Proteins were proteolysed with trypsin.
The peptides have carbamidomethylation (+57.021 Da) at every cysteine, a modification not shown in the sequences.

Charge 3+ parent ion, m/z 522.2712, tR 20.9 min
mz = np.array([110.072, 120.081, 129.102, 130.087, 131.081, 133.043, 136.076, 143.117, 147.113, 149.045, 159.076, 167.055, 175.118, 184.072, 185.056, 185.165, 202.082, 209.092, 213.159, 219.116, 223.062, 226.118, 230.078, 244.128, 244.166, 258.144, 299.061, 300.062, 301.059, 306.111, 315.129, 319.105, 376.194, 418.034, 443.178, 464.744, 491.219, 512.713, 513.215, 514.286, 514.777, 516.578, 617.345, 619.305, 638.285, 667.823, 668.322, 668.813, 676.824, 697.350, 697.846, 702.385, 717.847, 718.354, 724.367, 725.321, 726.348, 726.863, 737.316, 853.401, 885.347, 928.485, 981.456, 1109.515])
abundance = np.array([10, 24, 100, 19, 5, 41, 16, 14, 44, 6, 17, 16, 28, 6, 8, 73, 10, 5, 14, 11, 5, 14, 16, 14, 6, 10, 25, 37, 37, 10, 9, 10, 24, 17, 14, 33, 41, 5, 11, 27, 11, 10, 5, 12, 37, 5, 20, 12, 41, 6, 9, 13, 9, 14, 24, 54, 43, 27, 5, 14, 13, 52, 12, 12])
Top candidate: IVDKQQESTNFQK (prob. 99%)
PTMs: none
Formula: C67H109N19O24
Theoretical neutral mass: 1563.7893 Da
Precursor error: +1.6 ppm
Bonds covered: 9 of 12
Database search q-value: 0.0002
Observed mass: 1563.792 Da
Identified fragments: 120.081 F immonium | 129.102 y_1-H2O | 130.087 y_1-NH3 | 147.113 y_1 | 185.165 a_2 | 213.159 b_2 | 258.144 y_2-NH3 | 464.744 b_8++ | 619.305 y_10++ | 667.823 y_11-H2O++ | 668.322 y_11-NH3++ | 676.824 y_11++ | 717.847 y_12-NH3++ | 718.354 y_12-NH3++ isotope | 724.367 y_6 | 726.348 y_12++ | 853.401 y_7 | 928.485 b_8 | 981.456 y_8 | 1109.515 y_9